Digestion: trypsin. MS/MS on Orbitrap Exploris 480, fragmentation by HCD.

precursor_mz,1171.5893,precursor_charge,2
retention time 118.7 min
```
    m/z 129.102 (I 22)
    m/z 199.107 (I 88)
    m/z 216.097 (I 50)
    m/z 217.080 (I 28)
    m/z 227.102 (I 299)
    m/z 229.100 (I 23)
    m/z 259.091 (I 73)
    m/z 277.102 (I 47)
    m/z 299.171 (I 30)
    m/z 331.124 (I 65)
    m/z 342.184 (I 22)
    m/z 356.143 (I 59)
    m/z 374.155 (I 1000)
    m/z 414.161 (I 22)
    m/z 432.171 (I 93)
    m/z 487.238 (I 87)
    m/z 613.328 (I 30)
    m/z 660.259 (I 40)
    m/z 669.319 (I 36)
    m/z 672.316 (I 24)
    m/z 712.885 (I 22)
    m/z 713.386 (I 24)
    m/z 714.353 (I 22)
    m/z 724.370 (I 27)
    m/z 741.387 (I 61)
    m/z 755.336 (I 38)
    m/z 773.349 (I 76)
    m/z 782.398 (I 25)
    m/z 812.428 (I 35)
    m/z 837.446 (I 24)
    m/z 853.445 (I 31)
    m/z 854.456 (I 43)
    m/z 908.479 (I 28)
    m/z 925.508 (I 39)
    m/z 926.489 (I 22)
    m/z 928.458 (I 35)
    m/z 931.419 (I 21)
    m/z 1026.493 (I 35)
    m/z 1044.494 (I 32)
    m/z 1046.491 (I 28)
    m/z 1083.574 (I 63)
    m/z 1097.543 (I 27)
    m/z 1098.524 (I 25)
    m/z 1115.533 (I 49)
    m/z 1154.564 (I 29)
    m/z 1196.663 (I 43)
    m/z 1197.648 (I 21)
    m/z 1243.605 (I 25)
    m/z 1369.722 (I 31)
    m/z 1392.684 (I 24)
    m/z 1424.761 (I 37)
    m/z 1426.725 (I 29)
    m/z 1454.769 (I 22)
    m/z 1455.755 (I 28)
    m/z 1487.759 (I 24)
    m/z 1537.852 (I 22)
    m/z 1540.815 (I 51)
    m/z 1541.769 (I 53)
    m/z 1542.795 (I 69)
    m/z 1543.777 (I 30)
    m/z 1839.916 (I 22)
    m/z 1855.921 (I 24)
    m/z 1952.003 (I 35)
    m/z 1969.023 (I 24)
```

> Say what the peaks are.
{"277.102": "y2 +EE", "374.155": "y3 +P", "487.238": "y4 +L", "672.316": "y6 +NA", "216.097": "b2 +TN", "331.124": "b3 +D", "432.171": "b4 +T", "660.259": "b6 +PM", "773.349": "b7 +I", "931.419": "b9 +GT", "1044.494": "b10 +L", "1115.533": "b11 +A", "1243.605": "b13 +GA", "1855.921": "b19", "1969.023": "b20 +L", "259.091": "y2-H2O", "356.143": "y3-H2O", "414.161": "b4-H2O", "755.336": "b7-H2O", "1026.493": "b10-H2O", "1097.543": "b11-H2O", "1098.524": "b11-NH3", "1154.564": "b12-H2O", "1952.003": "b20-NH3", "199.107": "int(TP)", "217.080": "int(DT)", "227.102": "int(PE)", "229.100": "int(PM)", "299.171": "int(LNA)", "342.184": "int(PMI)"}

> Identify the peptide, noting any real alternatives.
TNDTPMIGTLAGANSLLNALPEE, 90%

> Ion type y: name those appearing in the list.
y2, y3, y4 and y6.

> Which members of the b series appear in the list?
b2, b3, b4, b6, b7, b9, b10, b11, b13, b19 and b20.

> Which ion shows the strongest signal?
m/z 374.155 = y3; the last 3 residues (PEE), charge 1+.

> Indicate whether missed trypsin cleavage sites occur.
Zero.